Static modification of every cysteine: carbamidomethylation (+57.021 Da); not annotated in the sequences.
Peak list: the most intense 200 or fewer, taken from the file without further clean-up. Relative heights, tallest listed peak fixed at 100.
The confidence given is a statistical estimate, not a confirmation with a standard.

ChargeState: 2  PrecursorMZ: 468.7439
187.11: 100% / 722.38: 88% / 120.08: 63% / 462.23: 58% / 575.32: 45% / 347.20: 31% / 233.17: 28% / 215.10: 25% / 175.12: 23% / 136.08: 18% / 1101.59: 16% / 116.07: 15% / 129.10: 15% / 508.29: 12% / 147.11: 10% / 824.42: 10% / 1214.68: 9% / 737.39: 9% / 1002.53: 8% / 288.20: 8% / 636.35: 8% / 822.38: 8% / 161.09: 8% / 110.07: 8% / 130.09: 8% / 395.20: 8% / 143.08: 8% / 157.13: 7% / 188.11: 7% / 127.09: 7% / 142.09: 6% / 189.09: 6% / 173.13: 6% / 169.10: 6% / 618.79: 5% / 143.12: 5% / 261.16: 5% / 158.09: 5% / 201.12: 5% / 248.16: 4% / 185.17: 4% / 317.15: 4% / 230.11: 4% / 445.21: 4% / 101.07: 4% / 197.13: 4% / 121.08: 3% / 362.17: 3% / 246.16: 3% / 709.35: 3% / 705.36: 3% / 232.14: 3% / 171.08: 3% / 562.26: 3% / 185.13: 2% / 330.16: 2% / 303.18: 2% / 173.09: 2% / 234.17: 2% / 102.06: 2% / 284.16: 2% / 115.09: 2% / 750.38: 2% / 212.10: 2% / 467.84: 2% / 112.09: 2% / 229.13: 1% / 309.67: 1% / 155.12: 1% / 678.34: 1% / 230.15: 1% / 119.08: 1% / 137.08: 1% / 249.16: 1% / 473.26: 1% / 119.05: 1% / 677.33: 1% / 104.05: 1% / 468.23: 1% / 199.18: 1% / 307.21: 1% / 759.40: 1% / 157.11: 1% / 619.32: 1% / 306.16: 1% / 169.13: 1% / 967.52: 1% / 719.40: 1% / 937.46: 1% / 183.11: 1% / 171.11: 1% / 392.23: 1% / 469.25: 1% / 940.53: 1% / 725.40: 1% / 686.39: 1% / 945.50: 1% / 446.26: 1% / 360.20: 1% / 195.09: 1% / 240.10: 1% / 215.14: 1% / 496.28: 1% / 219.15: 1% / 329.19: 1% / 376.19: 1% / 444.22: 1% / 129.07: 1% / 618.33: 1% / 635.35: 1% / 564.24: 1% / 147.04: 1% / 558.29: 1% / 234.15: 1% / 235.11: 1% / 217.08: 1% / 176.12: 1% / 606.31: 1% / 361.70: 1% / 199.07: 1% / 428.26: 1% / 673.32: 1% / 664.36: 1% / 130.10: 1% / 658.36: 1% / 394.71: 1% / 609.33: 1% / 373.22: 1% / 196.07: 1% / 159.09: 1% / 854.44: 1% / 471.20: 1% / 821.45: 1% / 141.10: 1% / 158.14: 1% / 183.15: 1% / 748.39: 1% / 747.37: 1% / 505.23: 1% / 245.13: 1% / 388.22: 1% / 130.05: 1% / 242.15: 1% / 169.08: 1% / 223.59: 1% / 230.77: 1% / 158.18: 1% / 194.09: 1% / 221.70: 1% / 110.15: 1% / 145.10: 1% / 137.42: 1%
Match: DVFIDTAR, probability 99%
Elemental formula: C41H65N11O14
Monoisotopic mass: 935.4712 Da
Matched intensity: 60%
Backbone bonds with an ion: 7 of 7
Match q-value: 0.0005
Source protein: Golgi/lysosome glycoprotein 1 (Tb08.26N11.310, Q581Z5)
Residues: 252-259
Stretches of unproven order: none
Annotated peaks:
- a2, 187.11
- y6, 722.38
- Imm-F, 120.08
- y4, 462.23
- y5, 575.32
- y3, 347.20
- internal FI-CO, 233.17
- b2, 215.10
- y1, 175.12
- a2 M+1, 188.11
- internal DT-CO, 189.09
- internal FI, 261.16
- y1-NH3, 158.09
- y4-NH3, 445.21
- Imm-F M+1, 121.08
- b3, 362.17
- y2, 246.16
- y6-NH3, 705.36
- internal IDT, 330.16
- internal TA, 173.09
- internal FI-CO M+1, 234.17
- Imm-R-NH3, 112.09
- y2-NH3, 229.13
- y1-H2O, 157.11
- y3-H2O, 329.19
- internal FID, 376.19
- y4-H2O, 444.22
- y5-NH3, 558.29
- internal DT, 217.08
- y1 M+1, 176.12
- y6 2+, 361.70
- internal DT-H2O, 199.07
- b6-H2O, 673.32
- y7, 821.45
- internal TA-CO, 145.10

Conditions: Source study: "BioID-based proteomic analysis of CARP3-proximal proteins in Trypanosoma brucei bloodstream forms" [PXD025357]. Derived from Trypanosoma brucei. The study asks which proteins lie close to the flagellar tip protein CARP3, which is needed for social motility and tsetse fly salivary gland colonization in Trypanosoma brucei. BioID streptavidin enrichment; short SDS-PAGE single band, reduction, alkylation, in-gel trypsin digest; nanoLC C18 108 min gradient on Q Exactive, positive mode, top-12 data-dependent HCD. The sample: material: cells; time: bloodstream form. Protease: trypsin. Spectrometer: Q Exactive. Multiply charged fragments may be listed at their singly charged m/z, since the data were charge-deconvoluted.